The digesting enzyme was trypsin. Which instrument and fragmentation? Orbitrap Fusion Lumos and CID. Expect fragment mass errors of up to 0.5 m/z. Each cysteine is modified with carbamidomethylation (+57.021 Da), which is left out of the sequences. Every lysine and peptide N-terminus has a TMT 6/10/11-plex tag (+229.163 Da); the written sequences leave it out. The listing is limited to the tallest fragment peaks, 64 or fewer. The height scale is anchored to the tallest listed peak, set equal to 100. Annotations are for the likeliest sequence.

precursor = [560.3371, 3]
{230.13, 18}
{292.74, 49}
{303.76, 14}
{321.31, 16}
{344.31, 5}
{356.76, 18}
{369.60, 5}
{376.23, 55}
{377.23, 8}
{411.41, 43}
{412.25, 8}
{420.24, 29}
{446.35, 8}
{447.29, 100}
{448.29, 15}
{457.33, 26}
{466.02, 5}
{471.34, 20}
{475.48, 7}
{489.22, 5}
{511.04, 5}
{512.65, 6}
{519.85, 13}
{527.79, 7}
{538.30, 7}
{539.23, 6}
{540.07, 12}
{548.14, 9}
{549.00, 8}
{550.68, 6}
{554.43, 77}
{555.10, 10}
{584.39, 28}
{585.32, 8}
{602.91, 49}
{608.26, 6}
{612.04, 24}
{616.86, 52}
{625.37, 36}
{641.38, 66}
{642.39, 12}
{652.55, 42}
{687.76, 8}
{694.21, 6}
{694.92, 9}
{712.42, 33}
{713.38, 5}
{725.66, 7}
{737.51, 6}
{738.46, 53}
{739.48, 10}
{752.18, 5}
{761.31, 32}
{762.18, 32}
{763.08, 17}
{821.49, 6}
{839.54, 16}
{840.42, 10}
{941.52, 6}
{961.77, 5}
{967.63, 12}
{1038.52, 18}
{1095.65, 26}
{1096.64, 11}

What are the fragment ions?
y2 = 447.29, y4 = 641.38, y1 = 376.23, b5 = 738.46, b10^2 = 616.86, y3^2 = 292.74, b6-H2O^2 = 411.41, b11^2 = 652.55, b4 = 625.37, y5 = 712.42, b6^2 = 420.24, y3 = 584.39, b9 = 1095.65, b2 = 457.33, y10^2 = 612.04, y7^2 = 471.34, b8 = 1038.52, y5^2 = 356.76, b6 = 839.54, y4^2 = 321.31, y2 M+1 = 448.29, b8^2 = 519.85, b7 = 967.63, y4 M+1 = 642.39, b9 M+1 = 1096.64, b5 M+1 = 739.48, y3 M+1 = 585.32, y1 M+1 = 377.23, y8^2 = 527.79, b6-H2O = 821.49, y7 = 941.52, y5 M+1 = 713.38, b1 = 344.31

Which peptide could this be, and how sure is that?
1) NIPAITQAGHAK (confidence 99%)

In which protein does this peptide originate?
Kynureninase (Kynu, P70712), residues 232 to 243.

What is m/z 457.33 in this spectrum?
At m/z 457.33 the ion is b2, which denotes the first 2 residues (NI), charge 1+.

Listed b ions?
b1, b2, b4, b5, b6, b7, b8, b9, b10 and b11.

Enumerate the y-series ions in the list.
y1, y2, y3, y4, y5, y7, y8 and y10.